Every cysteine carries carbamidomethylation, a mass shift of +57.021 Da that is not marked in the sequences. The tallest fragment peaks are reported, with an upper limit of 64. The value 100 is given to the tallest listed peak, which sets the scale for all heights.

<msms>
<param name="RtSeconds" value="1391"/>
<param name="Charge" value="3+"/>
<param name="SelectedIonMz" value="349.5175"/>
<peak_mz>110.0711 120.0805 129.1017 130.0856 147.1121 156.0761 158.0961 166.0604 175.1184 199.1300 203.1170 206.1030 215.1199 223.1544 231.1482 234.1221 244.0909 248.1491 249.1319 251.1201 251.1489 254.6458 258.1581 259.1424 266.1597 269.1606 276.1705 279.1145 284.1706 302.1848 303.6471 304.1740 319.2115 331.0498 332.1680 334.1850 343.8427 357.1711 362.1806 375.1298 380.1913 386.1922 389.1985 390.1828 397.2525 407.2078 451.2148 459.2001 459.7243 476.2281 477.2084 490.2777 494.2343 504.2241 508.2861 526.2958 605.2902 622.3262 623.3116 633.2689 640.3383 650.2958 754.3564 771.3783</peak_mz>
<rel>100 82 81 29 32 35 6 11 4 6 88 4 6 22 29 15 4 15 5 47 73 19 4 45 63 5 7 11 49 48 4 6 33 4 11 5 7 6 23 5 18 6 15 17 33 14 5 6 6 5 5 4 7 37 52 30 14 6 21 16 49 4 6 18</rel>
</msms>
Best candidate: KFMNELHK
Estimated confidence: 99%
Calculated mass: 1045.5379 Da
Precursor mass error: -6.9 ppm
Protein's organism: Homo sapiens
Marked peaks: {"110.0711": "imm(H)", "120.0805": "imm(F)", "129.1017": "y1-H2O", "130.0856": "y1-NH3", "147.1121": "y1", "199.1300": "y3++", "223.1544": "int(LH-CO)", "244.0909": "int(NE)", "251.1201": "int(FM-CO)", "251.1489": "int(LH)", "254.6458": "y4-H2O++", "258.1581": "b2-H2O", "259.1424": "b2-NH3", "266.1597": "y2-H2O", "276.1705": "b2", "279.1145": "int(FM)", "284.1706": "y2", "343.8427": "prec-NH3+++", "362.1806": "int(ELH-H2O)", "375.1298": "int(MNE)", "380.1913": "int(ELH)", "386.1922": "y6++", "389.1985": "b3-H2O", "390.1828": "b3-NH3", "397.2525": "y3", "407.2078": "b3", "451.2148": "y7-NH3++", "459.7243": "y7++", "494.2343": "int(NELH)", "504.2241": "b4-NH3", "508.2861": "y4-H2O", "526.2958": "y4", "622.3262": "y5-H2O", "623.3116": "y5-NH3", "633.2689": "b5-NH3", "640.3383": "y5", "650.2958": "b5", "754.3564": "y6-NH3", "771.3783": "y6"}

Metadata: The biological source of the sample is Homo sapiens. The fragments were produced by HCD.